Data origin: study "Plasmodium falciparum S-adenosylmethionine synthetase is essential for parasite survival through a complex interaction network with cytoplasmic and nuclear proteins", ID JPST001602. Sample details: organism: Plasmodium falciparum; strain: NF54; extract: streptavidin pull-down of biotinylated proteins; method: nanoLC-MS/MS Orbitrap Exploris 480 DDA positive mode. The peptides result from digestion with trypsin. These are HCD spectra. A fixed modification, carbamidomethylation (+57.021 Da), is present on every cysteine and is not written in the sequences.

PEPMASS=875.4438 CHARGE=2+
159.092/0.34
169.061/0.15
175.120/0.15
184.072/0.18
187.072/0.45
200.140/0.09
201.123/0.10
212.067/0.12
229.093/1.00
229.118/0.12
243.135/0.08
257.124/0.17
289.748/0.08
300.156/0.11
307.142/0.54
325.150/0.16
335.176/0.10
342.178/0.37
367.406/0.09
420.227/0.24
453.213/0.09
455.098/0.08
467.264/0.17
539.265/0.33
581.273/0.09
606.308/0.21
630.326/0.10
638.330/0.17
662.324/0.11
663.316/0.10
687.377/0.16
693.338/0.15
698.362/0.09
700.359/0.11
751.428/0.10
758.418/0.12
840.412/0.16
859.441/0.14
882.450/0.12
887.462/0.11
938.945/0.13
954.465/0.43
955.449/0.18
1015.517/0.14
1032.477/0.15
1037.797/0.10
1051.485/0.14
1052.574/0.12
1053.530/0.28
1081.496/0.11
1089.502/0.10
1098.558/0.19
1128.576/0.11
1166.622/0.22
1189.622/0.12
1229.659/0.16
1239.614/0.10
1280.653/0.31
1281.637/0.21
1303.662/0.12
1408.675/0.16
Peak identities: 229.093: b2; 307.142: y2; 954.465: y7; 342.178: b3; 159.092: imm W; 1280.653: y10; 1053.530: y8; 420.227: y3; 1166.622: y9; 606.308: y4; 840.412: y6; 325.150: b3-NH3; 693.338: y5; 212.067: b2-NH3; 453.213: b4-NH3
Hits:
#1 NNLQNLVNFSWICK | 0.99
Mods: only the fixed ones
Error: +3.6 ppm
Explained intensity: 42%
Cleavages seen: 11 of 13
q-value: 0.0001
Probable second peptide in the scan: EGIFDGECGDQLNHAVMLVGFGMK, charge 3, m/z 875.41; its peaks: 187.072: b2; 300.156: b3; 335.176: y3; 539.265: y5; 1189.622: y11; 1303.662: y12